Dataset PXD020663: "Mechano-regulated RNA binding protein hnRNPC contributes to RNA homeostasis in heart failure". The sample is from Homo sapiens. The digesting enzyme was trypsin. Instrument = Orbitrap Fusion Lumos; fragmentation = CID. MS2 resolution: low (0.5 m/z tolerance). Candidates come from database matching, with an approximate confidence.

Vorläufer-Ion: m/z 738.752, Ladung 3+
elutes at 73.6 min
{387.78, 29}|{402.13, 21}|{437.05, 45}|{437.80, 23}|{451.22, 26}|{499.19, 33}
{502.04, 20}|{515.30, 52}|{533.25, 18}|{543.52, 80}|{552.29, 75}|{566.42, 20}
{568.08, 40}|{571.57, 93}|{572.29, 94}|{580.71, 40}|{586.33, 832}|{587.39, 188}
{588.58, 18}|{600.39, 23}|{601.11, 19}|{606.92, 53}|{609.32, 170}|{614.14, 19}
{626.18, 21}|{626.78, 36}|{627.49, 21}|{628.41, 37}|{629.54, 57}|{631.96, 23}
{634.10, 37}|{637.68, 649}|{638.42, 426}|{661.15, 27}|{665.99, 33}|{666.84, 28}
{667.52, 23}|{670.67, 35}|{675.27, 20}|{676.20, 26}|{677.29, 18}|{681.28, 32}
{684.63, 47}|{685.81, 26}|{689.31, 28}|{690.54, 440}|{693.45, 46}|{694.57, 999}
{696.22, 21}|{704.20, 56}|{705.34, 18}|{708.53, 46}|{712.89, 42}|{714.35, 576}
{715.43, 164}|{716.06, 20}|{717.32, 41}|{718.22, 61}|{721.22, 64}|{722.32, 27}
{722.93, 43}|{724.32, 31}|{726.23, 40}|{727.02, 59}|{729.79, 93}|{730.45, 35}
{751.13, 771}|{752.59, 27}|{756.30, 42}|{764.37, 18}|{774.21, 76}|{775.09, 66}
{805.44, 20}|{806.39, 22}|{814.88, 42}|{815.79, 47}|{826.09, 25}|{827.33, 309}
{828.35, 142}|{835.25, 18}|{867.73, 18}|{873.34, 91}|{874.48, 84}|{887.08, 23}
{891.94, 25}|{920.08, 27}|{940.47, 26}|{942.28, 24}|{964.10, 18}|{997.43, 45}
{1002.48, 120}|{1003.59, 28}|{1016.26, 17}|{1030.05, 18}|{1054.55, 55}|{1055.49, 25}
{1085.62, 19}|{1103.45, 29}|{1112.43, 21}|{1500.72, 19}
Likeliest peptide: (+304.21)-EVQLVETGGGLIQPGGSLR - firm, 99%
PTMs: a TMTpro tag on the N-terminus
Calculated mass: 2213.2340 Da
Share of listed intensity explained: 60%
Observed mass: 2213.234 Da
Residues the ladder does not order: E1-V2, L4-V5, P14-R19
What each peak is:
* 499.19 = y10²⁺
* 533.25 = b2
* 586.33 = y6
* 587.39 = y6 isotope
* 606.92 = y13²⁺
* 609.32 = b9²⁺
* 637.68 = b10²⁺
* 661.15 = b3
* 694.57 = b11²⁺
* 714.35 = y7
* 715.43 = y7 isotope
* 751.13 = b12²⁺
* 827.33 = y8
* 828.35 = y8 isotope
* 873.34 = b5
* 940.47 = y9
* 997.43 = y10
* 1002.48 = b6
* 1003.59 = b6 isotope
* 1054.55 = y11
* 1055.49 = y11 isotope
* 1103.45 = b7
* 1500.72 = b12